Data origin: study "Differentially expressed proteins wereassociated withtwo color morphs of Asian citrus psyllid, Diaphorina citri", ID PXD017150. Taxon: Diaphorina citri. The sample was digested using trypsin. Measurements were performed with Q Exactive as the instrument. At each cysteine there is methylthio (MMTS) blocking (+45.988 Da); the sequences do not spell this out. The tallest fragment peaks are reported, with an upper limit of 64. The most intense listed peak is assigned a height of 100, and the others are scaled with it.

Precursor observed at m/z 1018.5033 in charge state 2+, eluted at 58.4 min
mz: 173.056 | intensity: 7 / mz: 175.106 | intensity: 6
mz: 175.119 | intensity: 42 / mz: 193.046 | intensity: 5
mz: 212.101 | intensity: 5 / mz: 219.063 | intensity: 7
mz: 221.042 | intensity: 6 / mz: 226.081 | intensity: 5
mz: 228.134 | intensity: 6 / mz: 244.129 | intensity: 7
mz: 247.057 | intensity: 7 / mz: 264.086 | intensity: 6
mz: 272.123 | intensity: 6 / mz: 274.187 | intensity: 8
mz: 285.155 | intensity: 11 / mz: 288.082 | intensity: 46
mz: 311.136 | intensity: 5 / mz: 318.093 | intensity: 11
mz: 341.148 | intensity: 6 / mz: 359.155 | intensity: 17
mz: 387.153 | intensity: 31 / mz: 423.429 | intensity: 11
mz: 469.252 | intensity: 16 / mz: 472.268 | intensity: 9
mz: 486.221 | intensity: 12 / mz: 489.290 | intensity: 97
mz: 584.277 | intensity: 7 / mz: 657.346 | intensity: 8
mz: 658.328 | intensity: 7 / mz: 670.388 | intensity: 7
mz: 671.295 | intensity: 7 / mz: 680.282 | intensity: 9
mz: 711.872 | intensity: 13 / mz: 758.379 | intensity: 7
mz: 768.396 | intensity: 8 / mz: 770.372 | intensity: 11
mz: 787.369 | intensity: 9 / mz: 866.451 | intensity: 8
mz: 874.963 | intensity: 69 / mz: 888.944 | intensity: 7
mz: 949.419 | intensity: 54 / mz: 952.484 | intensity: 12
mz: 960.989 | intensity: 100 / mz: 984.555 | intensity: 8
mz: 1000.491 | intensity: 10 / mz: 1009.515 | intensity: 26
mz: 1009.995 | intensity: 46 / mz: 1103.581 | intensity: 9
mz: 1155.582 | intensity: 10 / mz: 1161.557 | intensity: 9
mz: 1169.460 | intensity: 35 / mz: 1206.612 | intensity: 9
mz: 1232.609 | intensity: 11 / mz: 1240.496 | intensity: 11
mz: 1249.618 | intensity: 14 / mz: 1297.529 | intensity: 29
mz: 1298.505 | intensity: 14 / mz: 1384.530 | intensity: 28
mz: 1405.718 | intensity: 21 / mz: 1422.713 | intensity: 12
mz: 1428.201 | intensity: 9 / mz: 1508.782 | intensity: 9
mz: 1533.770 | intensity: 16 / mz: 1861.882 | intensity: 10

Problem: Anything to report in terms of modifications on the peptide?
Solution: No reportable modification.

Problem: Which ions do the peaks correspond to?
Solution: b2 at 173.056, y1 at 175.119, internal-VQ at 228.134, internal-GDV at 272.123, internal-VQG at 285.155, b3 at 288.082, a4 at 359.155, b4 at 387.153, y4-NH3 at 472.268, b5 at 486.221, y4 at 489.290, y6-H2O at 657.346, y6-NH3 at 658.328, b7 at 671.295, y13²⁺ at 711.872, b8 at 770.372, y7-NH3 at 787.369, y16-NH3²⁺ at 866.451, y16²⁺ at 874.963, y18-NH3²⁺ at 952.484, y18²⁺ at 960.989, parent-H2O²⁺ at 1009.515, parent-NH3²⁺ at 1009.995, y10 at 1103.581, b12 at 1232.609, y11-NH3 at 1249.618, y13-NH3 at 1405.718, y13 at 1422.713, y14-NH3 at 1533.770, b18 at 1861.882

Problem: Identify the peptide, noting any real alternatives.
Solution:
  DGDVVQGVYSLVEADGTRR (almost certain)

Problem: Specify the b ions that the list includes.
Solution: b2, b3, b4, b5, b7, b8, b12 and b18.

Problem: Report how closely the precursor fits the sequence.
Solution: Calculated m/z: 1018.5058; error: -2.5 ppm.